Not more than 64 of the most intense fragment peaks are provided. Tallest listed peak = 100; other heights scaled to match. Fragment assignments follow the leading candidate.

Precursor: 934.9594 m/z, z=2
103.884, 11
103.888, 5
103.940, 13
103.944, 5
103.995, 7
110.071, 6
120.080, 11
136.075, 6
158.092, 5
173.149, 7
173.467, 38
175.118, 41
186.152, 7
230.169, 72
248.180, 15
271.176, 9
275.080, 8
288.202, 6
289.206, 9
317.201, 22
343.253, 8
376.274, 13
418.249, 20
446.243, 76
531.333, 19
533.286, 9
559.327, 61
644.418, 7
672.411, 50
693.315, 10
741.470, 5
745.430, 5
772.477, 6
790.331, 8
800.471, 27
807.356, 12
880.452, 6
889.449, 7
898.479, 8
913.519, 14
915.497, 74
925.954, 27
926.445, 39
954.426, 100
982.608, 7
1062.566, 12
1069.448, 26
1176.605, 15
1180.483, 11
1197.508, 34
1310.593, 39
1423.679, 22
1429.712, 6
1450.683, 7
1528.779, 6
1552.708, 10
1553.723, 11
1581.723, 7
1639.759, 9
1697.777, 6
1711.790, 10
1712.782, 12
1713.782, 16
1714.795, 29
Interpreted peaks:
  120.080 immonium F
  158.092 y1-NH3
  175.118 y1
  230.169 intact tag
  271.176 y2-NH3
  275.080 internal NC[Carbamidomethyl]
  288.202 y2
  289.206 a1
  317.201 b1
  418.249 a2
  446.243 b2
  531.333 a3
  533.286 y5
  559.327 b3
  644.418 a4
  672.411 b4
  693.315 y6
  772.477 a5
  790.331 y7-NH3
  800.471 b5
  807.356 y7
  915.497 b6
  925.954 precursor-H2O++
  926.445 precursor-NH3++
  954.426 y8
  1062.566 b7
  1069.448 y9
  1176.605 b8
  1180.483 y10-NH3
  1197.508 y10
  1310.593 y11
  1423.679 y12
  1450.683 b11
  1552.708 y13
  1553.723 a12
  1581.723 b12
Peptide: [TMT6plex]-SEILQDFNC[Carbamidomethyl]GGMLR (prob. 99%)
PTMs: a TMT 6/10/11-plex tag on the N-terminus and carbamidomethylation on C9
Monoisotopic mass: 1867.9123 Da
Precursor error: -4.3 ppm
Cleavages seen: 12 of 13
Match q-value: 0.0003
Source protein: L-asparaginase-like protein (CTHT_0041660, G0SAB3)
Neutral mass: 1867.904 Da

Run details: Sample from Thermochaetoides thermophila. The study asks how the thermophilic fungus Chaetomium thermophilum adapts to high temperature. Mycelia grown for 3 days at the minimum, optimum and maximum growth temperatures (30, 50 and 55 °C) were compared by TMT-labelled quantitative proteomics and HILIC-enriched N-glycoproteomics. Peptides were produced with trypsin as the protease. Acquired on Q Exactive Plus with HCD.